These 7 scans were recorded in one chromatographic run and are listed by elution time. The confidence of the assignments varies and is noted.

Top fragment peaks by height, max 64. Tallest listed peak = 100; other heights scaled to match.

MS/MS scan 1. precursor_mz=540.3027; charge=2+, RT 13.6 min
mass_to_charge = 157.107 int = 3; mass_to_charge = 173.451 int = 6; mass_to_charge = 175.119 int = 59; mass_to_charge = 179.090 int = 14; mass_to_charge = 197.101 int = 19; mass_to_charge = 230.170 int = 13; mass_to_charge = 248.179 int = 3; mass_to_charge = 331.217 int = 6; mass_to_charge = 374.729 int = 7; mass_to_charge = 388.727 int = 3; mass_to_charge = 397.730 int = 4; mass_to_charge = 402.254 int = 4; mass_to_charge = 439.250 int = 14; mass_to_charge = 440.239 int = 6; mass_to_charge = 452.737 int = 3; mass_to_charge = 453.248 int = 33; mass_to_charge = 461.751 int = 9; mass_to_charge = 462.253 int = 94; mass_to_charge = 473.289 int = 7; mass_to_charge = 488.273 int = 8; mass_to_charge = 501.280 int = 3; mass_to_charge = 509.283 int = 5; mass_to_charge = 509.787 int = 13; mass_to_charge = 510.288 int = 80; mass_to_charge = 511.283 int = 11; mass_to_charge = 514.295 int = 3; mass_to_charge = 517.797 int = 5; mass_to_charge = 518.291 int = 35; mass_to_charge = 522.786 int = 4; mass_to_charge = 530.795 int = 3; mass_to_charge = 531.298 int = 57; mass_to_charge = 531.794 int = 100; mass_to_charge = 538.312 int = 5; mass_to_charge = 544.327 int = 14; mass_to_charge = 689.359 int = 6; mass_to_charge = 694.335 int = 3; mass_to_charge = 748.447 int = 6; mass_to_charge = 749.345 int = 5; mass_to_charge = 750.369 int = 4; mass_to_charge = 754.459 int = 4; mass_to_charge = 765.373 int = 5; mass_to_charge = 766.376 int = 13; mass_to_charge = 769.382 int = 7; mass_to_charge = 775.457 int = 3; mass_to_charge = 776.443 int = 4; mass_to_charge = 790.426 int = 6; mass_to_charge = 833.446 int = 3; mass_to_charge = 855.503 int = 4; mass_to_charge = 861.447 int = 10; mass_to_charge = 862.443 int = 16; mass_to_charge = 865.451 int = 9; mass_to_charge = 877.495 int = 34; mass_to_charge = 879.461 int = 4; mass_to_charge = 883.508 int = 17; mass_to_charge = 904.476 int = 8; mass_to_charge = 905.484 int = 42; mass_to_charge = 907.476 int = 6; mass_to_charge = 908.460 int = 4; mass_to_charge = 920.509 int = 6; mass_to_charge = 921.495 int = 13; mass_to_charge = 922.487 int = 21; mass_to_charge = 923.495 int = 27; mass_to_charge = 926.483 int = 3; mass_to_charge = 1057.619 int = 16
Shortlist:
- [TMT6plex]-TAAAPIER with a sodium ion in place of a proton (+21.982 Da) (unlocalised) 0.90
Peak identities: 157.107 = y1-H2O+, 175.119 = y1+, 230.170 = tag ion, 331.217 = b1+, 402.254 = b2+, 473.289 = b3+, 531.298 = prec-H2O++, 531.794 = prec-NH3++, 544.327 = b4+, 754.459 = b6+, 877.495 = a7+, 905.484 = b7+

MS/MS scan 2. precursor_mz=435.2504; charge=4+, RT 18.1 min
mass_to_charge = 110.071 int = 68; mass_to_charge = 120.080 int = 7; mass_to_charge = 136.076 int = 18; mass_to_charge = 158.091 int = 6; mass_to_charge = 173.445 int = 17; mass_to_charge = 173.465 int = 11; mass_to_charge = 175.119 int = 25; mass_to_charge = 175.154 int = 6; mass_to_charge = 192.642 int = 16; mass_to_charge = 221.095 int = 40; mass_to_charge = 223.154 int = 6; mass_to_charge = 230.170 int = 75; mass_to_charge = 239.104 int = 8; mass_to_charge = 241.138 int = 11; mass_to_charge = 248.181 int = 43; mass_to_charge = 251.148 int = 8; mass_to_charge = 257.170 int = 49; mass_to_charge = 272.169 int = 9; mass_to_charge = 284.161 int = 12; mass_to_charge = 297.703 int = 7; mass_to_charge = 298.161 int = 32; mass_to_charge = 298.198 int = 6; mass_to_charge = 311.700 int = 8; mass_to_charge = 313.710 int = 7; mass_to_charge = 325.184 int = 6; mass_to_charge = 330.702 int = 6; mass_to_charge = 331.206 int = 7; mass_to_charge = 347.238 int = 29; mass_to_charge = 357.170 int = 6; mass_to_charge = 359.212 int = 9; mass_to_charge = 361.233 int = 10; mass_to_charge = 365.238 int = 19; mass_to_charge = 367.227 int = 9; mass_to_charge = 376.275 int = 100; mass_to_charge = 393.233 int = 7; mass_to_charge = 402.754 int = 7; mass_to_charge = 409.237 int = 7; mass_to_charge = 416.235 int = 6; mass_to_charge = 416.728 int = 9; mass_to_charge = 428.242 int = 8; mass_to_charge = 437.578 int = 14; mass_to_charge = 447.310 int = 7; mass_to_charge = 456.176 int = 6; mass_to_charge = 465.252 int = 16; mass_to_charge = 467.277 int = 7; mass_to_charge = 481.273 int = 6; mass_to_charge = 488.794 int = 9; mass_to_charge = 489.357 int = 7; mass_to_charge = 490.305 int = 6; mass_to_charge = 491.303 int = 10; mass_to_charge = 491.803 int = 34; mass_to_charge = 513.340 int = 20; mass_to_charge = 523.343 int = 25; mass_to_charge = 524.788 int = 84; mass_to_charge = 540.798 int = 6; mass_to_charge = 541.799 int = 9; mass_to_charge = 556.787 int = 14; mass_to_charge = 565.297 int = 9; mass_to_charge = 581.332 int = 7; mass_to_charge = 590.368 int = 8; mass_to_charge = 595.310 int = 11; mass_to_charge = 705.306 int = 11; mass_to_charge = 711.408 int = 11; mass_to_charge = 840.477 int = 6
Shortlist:
- [TMT6plex]-HNNVIPN[Deamidated]GHFK[TMT6plex] with an M+2 precursor 0.85
- something else 0.15
PTMs: a TMT 6/10/11-plex tag on the N-terminus, deamidation on N7 and a TMT 6/10/11-plex tag on K11; Bonds covered: 9 of 10; Residues the ladder does not order: V4-I5
Peak identities: 110.071 = H immonium, 120.080 = F immonium, 230.170 = tag ion, 241.138 = b2++, 298.161 = b3++, 330.702 = y3++, 331.206 = y3++ M+1, 359.212 = y4++, 367.227 = b1+, 376.275 = y1+, 416.728 = y5++, 465.252 = y6++, 481.273 = b2+, 523.343 = y2+, 595.310 = b3+

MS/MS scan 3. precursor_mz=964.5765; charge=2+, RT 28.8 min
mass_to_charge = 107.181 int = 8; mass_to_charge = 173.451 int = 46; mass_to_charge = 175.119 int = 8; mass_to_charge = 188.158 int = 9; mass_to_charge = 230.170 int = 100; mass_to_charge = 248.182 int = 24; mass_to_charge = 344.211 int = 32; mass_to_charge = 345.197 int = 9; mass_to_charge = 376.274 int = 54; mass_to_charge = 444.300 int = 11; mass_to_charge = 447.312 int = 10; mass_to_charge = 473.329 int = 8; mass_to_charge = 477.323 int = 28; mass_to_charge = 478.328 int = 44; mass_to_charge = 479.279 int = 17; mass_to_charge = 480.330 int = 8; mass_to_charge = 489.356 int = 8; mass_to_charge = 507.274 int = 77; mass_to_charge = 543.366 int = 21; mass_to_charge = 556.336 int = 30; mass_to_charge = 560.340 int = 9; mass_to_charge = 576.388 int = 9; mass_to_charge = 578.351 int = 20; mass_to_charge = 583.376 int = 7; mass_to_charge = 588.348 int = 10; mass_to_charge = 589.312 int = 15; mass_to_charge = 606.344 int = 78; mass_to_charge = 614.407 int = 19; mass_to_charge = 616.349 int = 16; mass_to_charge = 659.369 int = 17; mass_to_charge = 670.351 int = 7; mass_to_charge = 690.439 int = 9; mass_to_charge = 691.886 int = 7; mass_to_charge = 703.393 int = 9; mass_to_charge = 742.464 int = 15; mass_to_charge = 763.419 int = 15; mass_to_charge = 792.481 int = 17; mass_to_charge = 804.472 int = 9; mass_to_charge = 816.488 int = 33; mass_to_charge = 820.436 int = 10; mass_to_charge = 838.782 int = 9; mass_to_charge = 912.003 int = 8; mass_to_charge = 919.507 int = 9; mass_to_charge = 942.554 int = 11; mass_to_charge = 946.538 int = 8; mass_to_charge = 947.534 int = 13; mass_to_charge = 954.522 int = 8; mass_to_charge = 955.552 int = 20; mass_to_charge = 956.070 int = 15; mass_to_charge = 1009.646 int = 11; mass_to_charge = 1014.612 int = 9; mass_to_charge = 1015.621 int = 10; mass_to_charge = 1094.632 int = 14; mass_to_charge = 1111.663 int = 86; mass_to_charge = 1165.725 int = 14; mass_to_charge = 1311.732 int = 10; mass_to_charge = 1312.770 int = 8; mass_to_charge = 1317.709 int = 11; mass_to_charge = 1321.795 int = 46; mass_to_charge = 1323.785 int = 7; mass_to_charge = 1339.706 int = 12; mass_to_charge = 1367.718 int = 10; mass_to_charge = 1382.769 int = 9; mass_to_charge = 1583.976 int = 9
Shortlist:
- [TMT6plex]-NYVPLPPINNSIK[TMT6plex] with an M+1 precursor 0.99
PTMs: a TMT 6/10/11-plex tag on the N-terminus and a TMT 6/10/11-plex tag on K13; Bonds covered: 11 of 12; Residues the ladder does not order: P7-I8
Peak identities: 230.170 = tag ion, 344.211 = b1+, 376.274 = y1+, 479.279 = a2+, 489.356 = y2+, 507.274 = b2+, 556.336 = y8++, 576.388 = y3+, 578.351 = a3+, 589.312 = b3-NH3+, 606.344 = b3+, 690.439 = y4+, 703.393 = b4+, 792.481 = y12++, 804.472 = y5+, 816.488 = b5+, 955.552 = prec-NH3++, 1014.612 = y7+, 1015.621 = y7+ M+1, 1094.632 = y8-NH3+, 1111.663 = y8+, 1321.795 = y10+

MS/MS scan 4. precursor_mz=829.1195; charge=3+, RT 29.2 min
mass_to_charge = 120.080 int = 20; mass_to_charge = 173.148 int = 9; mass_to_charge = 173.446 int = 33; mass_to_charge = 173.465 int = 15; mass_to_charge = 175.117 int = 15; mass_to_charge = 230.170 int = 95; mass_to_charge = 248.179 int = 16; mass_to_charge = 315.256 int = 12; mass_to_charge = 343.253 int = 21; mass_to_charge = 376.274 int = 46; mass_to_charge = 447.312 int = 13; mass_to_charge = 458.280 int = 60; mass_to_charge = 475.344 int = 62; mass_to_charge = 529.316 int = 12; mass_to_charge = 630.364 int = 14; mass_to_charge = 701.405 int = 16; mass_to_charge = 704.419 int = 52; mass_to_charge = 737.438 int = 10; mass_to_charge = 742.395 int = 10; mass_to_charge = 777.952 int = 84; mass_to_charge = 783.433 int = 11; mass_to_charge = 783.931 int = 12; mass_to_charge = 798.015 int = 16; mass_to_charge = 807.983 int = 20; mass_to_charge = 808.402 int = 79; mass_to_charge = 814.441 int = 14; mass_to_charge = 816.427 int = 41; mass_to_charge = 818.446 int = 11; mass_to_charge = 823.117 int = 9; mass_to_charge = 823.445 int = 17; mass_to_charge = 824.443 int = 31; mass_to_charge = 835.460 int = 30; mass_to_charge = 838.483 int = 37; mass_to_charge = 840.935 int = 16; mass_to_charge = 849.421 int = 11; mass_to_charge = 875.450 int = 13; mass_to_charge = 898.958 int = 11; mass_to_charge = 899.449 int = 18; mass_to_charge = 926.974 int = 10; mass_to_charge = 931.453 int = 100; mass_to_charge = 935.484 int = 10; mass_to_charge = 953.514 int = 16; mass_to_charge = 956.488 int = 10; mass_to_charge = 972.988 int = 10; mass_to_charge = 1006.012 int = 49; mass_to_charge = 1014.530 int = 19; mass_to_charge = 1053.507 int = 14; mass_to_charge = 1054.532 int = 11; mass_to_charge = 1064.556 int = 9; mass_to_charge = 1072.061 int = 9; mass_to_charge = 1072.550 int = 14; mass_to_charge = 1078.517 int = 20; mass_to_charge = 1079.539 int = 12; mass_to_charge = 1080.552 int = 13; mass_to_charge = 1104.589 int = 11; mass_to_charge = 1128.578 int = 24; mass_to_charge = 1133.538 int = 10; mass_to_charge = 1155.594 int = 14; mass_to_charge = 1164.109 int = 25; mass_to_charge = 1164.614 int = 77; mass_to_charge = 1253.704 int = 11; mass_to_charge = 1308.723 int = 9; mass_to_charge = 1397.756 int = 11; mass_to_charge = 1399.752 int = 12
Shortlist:
- [TMT6plex]-LDATAN[Deamidated]DFPK[TMT6plex]DTFDVK[TMT6plex] 0.99
PTMs: a TMT 6/10/11-plex tag on the N-terminus, deamidation on N6, a TMT 6/10/11-plex tag on K10 and a TMT 6/10/11-plex tag on K16; Bonds covered: 13 of 15; Residues the ladder does not order: P9-K10, F13-D14
Peak identities: 120.080 = F immonium, 230.170 = tag ion, 315.256 = a1+, 343.253 = b1+, 376.274 = y1+, 458.280 = b2+, 475.344 = y2+, 529.316 = b3+, 630.364 = b4+, 701.405 = b5+, 704.419 = y8++, 737.438 = y4+, 777.952 = y9++, 816.427 = b6+, 823.117 = prec-H2O+++, 823.445 = prec-NH3+++, 824.443 = b11++, 835.460 = y10++, 838.483 = y5+, 931.453 = b7+, 953.514 = y6+, 1006.012 = b14++, 1014.530 = y14++, 1072.061 = y15++, 1078.517 = b8+

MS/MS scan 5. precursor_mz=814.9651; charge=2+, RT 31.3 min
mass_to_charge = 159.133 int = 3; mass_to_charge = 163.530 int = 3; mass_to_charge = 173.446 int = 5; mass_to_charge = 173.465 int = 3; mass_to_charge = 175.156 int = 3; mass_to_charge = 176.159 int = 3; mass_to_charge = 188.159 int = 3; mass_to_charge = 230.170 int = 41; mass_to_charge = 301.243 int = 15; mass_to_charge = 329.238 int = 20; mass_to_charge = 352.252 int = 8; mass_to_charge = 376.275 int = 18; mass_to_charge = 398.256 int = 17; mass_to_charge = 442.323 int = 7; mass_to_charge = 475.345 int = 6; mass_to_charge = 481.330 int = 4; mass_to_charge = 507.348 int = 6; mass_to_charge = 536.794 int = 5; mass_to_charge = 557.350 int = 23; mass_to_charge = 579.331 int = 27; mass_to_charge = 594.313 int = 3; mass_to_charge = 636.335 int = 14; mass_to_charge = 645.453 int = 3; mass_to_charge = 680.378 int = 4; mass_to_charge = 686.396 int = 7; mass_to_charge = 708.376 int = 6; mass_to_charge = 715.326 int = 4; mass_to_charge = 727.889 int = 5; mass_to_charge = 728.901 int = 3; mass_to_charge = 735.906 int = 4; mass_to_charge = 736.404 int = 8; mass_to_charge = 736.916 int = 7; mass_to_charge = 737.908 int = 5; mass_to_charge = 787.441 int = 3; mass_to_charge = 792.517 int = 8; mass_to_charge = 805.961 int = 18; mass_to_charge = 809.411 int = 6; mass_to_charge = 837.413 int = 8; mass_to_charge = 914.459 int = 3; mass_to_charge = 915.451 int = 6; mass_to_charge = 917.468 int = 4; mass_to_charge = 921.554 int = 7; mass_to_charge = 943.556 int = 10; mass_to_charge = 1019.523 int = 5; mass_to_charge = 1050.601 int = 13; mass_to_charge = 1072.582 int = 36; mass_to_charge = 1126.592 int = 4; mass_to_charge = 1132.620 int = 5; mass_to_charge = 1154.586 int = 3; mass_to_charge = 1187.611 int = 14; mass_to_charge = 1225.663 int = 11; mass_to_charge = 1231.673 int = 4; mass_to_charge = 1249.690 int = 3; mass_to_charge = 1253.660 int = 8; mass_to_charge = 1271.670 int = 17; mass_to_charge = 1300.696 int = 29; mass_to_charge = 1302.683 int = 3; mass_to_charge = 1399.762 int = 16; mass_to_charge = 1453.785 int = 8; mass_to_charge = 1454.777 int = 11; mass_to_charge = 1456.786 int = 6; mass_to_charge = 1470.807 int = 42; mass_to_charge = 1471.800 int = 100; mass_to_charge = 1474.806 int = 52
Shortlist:
- [TMT6plex]-VLDEEFGIVK[TMT6plex] and a sodium ion in place of a proton (+21.982 Da), position not fixed by the fragments 0.90
Peak identities: 230.170 = tag ion, 301.243 = a1+, 329.238 = b1+, 376.275 = y1+, 442.323 = b2+, 475.345 = y2+, 536.794 = y7++, 557.350 = b3+, 594.313 = y8++, 645.453 = y4+, 686.396 = b4+, 792.517 = y5+, 805.961 = prec-H2O++, 837.413 = b5+, 943.556 = y6+, 1072.582 = y7+, 1126.592 = a8+, 1154.586 = b8+, 1187.611 = y8+, 1225.663 = a9+, 1253.660 = b9+, 1300.696 = y9+

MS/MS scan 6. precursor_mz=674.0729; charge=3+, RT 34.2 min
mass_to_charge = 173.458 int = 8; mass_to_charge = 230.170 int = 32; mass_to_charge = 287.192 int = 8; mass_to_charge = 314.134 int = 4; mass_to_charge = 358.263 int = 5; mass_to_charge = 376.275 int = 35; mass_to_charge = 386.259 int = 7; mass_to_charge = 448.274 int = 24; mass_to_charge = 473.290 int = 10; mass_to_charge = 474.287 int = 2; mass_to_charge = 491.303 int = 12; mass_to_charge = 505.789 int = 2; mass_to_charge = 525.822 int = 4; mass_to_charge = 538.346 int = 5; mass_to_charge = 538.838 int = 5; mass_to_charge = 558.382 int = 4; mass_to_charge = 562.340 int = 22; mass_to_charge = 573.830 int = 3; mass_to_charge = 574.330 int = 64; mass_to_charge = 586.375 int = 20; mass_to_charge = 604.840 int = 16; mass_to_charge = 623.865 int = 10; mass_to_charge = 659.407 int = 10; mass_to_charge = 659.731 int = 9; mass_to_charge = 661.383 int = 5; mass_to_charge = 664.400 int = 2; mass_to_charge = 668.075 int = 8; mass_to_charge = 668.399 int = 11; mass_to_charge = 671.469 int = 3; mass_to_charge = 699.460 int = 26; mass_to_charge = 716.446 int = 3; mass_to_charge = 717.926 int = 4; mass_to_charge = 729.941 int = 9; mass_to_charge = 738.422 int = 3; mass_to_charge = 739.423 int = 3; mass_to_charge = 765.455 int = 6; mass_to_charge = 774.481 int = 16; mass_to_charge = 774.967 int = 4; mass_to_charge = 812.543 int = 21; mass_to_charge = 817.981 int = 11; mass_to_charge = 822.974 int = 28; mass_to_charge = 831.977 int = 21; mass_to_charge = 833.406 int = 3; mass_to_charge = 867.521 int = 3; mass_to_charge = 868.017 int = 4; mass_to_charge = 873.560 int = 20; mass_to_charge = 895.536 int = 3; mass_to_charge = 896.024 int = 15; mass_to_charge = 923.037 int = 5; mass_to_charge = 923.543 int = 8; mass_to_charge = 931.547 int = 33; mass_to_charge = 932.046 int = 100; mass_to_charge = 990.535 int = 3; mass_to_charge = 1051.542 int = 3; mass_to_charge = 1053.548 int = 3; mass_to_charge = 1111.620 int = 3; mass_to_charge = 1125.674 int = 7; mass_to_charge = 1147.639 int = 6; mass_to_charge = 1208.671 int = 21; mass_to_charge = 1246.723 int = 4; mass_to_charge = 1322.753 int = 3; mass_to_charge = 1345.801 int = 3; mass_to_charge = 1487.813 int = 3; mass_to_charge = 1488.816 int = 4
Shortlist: no reliable match

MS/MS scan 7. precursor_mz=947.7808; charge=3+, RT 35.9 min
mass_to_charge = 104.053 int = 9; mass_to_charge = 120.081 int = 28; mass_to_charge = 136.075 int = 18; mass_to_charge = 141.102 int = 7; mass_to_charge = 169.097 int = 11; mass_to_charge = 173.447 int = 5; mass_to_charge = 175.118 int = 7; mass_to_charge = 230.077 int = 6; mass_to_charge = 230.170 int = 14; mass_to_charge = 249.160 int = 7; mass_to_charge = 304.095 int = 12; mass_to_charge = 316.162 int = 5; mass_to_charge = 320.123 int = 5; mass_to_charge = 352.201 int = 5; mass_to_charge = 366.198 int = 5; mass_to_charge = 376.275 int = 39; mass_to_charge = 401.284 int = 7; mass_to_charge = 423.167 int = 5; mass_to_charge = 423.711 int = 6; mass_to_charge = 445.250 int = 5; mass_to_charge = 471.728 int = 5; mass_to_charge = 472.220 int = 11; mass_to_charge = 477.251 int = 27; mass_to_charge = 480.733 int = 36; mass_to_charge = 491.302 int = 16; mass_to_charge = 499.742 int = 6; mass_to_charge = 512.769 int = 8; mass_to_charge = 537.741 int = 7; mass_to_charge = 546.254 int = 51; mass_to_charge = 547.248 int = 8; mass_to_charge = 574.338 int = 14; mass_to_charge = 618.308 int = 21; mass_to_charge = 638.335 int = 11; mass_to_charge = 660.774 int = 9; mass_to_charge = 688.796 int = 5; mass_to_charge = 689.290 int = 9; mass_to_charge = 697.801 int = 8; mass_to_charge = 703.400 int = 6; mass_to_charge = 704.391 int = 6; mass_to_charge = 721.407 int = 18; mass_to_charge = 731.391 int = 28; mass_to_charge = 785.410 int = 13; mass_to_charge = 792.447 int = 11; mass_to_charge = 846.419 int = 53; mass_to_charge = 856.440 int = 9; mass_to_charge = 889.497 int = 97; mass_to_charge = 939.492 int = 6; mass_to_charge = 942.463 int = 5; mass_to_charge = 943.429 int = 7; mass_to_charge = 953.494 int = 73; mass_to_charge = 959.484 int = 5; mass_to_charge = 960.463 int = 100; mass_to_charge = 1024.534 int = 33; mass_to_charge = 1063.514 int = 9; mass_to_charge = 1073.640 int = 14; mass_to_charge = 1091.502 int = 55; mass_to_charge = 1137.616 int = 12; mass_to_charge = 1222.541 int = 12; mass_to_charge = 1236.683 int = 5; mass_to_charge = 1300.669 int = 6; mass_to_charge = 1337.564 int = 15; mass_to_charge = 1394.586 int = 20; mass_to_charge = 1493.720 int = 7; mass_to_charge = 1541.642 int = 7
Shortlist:
- [TMT6plex]-Q[Ammonia-loss]YNLDNMMDGFYIAPAFM[Oxidation]DK[TMT6plex] 0.50
- [TMT6plex]-QYN[Ammonia-loss]LDNMMDGFYIAPAFM[Oxidation]DK[TMT6plex] 0.20
- something else 0.30
These differ only in where the modification sits.
Peak identities, taking the likeliest candidate: 104.053 = M immonium, 120.081 = F immonium, 136.075 = Y immonium, 141.102 = int. AP-CO, 169.097 = int. AP, 230.077 = int. DN, 230.170 = tag ion, 304.095 = int. MDG, 316.162 = int. PAF, 320.123 = int. DGF, 376.275 = y1+, 445.250 = y6-CH4SO++, 477.251 = y6++, 491.302 = y2+, 512.769 = y7++, 574.338 = y3-CH4SO+, 618.308 = b3+, 638.335 = y3+, 703.400 = a4+, 721.407 = y4-CH4SO+, 731.391 = b4+, 785.410 = y4+, 792.447 = y5-CH4SO+, 846.419 = b5+, 856.440 = y5+, 889.497 = y6-CH4SO+, 943.429 = b6-NH3+, 953.494 = y6+, 960.463 = b6+, 1024.534 = y7+, 1091.502 = b7+, 1137.616 = y8+, 1222.541 = b8+, 1236.683 = y9-CH4SO+, 1300.669 = y9+, 1337.564 = b9+, 1394.586 = b10+

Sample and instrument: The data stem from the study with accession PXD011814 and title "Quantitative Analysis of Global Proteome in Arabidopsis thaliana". The biological material was derived from Arabidopsis thaliana. Experimental condition: material: seedling. Digestion: trypsin. How were the spectra acquired? On Q Exactive, using HCD.